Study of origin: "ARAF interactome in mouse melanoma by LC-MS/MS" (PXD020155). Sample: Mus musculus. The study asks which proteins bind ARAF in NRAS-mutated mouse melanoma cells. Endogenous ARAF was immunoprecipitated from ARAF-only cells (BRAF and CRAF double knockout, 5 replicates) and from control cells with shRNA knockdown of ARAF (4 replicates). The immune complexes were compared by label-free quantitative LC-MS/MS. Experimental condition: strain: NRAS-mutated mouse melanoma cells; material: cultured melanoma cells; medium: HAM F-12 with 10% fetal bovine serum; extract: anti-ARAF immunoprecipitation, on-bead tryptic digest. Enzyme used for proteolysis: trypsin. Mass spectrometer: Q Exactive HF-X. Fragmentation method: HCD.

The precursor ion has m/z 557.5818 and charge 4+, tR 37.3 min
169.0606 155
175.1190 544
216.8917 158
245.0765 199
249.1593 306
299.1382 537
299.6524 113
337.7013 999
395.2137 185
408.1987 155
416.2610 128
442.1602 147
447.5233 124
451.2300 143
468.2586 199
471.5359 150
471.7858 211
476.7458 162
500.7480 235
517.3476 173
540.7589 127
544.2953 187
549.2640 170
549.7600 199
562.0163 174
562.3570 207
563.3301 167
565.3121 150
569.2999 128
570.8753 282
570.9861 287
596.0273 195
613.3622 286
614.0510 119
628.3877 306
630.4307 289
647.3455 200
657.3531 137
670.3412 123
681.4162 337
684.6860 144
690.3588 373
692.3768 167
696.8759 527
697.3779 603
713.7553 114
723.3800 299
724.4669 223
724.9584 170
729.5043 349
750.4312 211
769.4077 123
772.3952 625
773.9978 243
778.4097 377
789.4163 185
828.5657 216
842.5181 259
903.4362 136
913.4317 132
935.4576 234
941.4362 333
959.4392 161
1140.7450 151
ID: ANGTTVHVGIHPSKVVITRLK
Estimated confidence: 90%
Molecular formula: C99H171N31O27 | Precursor error: +0.9 ppm | Intensity explained: 23% | Backbone bonds with an ion: 9 of 20 | Measured neutral mass: 2226.298 Da
Annotation: 517.3476: y4, 630.4307: y5, 729.5043: y6, 828.5657: y7, 1140.7450: y10, 570.8753: y10^2+, 724.4669: y13^2+, 773.9978: y14^2+, 842.5181: y15^2+, 562.0163: y15^3+, 681.4162: y19^3+, 544.2953: b11^2+, 570.9861: b17^3+, 562.3570: y10-NH3^2+, 169.0606: b2-NH3